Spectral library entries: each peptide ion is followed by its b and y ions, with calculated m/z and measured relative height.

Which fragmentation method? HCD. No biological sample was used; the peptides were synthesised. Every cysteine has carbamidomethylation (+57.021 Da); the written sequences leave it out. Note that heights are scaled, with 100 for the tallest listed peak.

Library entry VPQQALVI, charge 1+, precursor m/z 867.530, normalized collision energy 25
197.128; 3% = b2
325.187; 4% = b3
453.246; 19% = b4
524.283; 39% = b5
543.350; 4% = y5
637.367; 100% = b6
671.409; 3% = y6
736.435; 90% = b7
768.461; 12% = y7

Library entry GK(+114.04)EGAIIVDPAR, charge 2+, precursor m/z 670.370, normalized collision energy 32
175.119; 10% = y1
300.167; 18% = b2
343.209; 100% = y3
429.209; 18% = b3
458.236; 10% = y4
486.231; 3% = b4
641.859; 3% = y11^2+
783.472; 31% = y7
854.509; 13% = y8
882.504; 3% = b8
911.531; 60% = y9
997.531; 3% = b9
1040.573; 72% = y10

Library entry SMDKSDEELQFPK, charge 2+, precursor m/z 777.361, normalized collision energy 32
147.113; 15% = y1
219.080; 14% = b2
244.166; 100% = y2
334.107; 9% = b3
391.234; 33% = y3
462.202; 5% = b4
519.293; 7% = y4
549.234; 9% = b5
610.812; 16% = y10^2+
632.377; 9% = y5
664.261; 8% = b6
668.325; 17% = y11^2+
733.845; 4% = y12^2+
761.419; 9% = y6
793.303; 4% = b7
890.462; 10% = y7
922.346; 10% = b8
1005.489; 16% = y8
1035.430; 6% = b9
1092.521; 45% = y9
1163.489; 8% = b10
1220.616; 5% = y10
1310.557; 8% = b11
1335.643; 12% = y11

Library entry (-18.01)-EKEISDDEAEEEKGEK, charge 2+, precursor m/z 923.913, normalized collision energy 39
147.113; 15% = y1
240.134; 95% = b2
276.155; 4% = y2
333.177; 38% = y3
369.177; 100% = b3
461.272; 42% = y4
482.261; 15% = b4
569.293; 3% = b5
590.314; 20% = y5
684.320; 6% = b6
719.357; 15% = y6
799.347; 3% = b7
848.400; 10% = y7
919.437; 14% = y8
928.389; 1% = b8
1048.479; 9% = y9
1163.506; 9% = y10
1278.533; 7% = y11
1365.565; 18% = y12
1478.649; 3% = y13

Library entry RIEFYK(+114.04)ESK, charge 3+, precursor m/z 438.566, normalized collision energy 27
147.113; 10% = y1
200.121; 1% = b3^2+
234.145; 33% = y2
270.192; 13% = b2
303.166; 3% = y4^2+
363.187; 27% = y3
384.698; 8% = y5^2+
399.235; 71% = b3
458.232; 3% = y6^2+
476.256; 4% = b6^2+
540.777; 2% = b7^2+
546.303; 100% = b4
605.325; 64% = y4
709.367; 26% = b5
768.389; 18% = y5
915.457; 3% = y6

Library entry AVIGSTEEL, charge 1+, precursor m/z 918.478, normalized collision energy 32
132.102; 22% = y1
171.113; 100% = b2
261.145; 27% = y2
284.197; 36% = b3
341.218; 57% = b4
390.187; 13% = y3
428.250; 20% = b5
491.235; 14% = y4
529.298; 6% = b6
578.267; 5% = y5
635.288; 14% = y6
658.341; 12% = b7
748.372; 32% = y7
787.383; 11% = b8